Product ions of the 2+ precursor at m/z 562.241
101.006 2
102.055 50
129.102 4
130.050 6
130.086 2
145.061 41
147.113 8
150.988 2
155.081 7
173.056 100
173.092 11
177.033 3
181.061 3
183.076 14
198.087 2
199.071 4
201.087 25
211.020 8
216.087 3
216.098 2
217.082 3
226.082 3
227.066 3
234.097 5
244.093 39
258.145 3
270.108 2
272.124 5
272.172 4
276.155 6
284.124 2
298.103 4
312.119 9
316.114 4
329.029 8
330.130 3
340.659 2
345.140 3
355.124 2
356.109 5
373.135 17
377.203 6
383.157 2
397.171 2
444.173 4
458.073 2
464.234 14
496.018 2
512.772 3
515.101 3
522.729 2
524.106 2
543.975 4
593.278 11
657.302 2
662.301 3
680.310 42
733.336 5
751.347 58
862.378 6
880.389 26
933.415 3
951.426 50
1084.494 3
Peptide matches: {"(carb)-EAEASESTEK": "99%"}
Modifications: carbamylation on the N-terminus; Protein's organism: Homo sapiens; Measured neutral mass: 1122.467 Da; Order taken from the database: none
Fragment annotation:
ion	m/z
b(1)	173.056
y(7)	751.347
y(9)	951.426
immonium E	102.055
y(6)	680.310
a(1)	145.061
b(2)	244.093
y(8)	880.389
int AE	201.087
b(3)	373.135
y(4)	464.234
int AE-H2O	183.076
int AE-CO	173.092
y(5)	593.278
y(1)	147.113
y(3)	377.203
y(8)-H2O	862.378
y(2)	276.155
int AEA	272.124
y(7)-H2O	733.336
int SE-H2O	199.071
b(4)	444.173
y(1)-H2O	129.102
a(3)	345.140
y(6)-H2O	662.301
b(2)-H2O	226.082
y(9)-H2O	933.415
int SE	217.082
y(2)-H2O	258.145
y(6)++	340.659
b(3)-H2O	355.124
y(1)-NH3	130.086
a(2)	216.098

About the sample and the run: The sample under study is from Homo sapiens. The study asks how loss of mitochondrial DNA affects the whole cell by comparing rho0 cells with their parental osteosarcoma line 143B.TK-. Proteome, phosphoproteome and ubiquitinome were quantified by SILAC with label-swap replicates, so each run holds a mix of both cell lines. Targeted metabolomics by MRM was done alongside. Recorded for this sample: material: cells; strain: 143B.TK- and its rho0 derivative (mixed); method: SILAC labelling, Q Exactive; silac mix: rho0 cells versus parental 143B.TK- cells. Digested with trypsin. Fragment ions were generated by HCD.